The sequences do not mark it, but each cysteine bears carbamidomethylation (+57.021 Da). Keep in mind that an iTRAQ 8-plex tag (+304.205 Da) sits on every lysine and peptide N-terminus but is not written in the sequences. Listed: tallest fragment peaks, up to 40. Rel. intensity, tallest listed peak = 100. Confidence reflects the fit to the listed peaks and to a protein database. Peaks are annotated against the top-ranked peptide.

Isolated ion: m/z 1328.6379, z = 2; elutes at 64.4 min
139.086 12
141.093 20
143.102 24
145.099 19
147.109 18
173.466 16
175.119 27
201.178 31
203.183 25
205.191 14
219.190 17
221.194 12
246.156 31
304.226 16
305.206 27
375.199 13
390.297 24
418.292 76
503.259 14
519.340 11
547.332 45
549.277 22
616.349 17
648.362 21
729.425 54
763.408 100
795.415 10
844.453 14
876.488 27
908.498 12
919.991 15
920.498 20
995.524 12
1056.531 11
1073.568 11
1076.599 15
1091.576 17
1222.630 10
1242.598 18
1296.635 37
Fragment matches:
ion	m/z
y1	175.12
y2	246.16
y3	375.20
a1	390.30
b1	418.29
y4	503.26
a2	519.34
b2	547.33
y5	616.35
y6	729.43
b4	763.41
y7	844.45
b5	876.49
y9-64	1056.53
b7-18	1073.57
b7	1091.58
b8	1222.63
y11-64	1242.60
prec-64(2+)	1296.64
Candidate peptides:
  LETDISQMQGEM[+15.9949]EDILQEAR (prob. 0.90)
  LETDISQM[+15.9949]QGEMEDILQEAR (prob. 0.05)
The fragments leave the site open.
Modifications: oxidation on M12
Elemental formula: C102[13C]7H182N29[15N]O42S2
Theoretical neutral mass: 2655.2675 Da
Precursor error: -2.3 ppm
Intensity explained: 60%
Bonds covered: 13 of 19
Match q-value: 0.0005

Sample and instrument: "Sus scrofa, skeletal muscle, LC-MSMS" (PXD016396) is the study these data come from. The sample was sourced from Sus scrofa domesticus. Conditions of this sample: run type: fraction series; strain: Duroc x Landrace x Large White crossbred; material: longissimus dorsi skeletal muscle; multiplexed diets: control (1.31% lysine), lysine deficiency (0.83% lysine), lysine rescue, pooled reference; fraction: 10. The protein sample was treated with trypsin for digestion. Acquisition details: instrument Orbitrap Fusion, fragmentation HCD.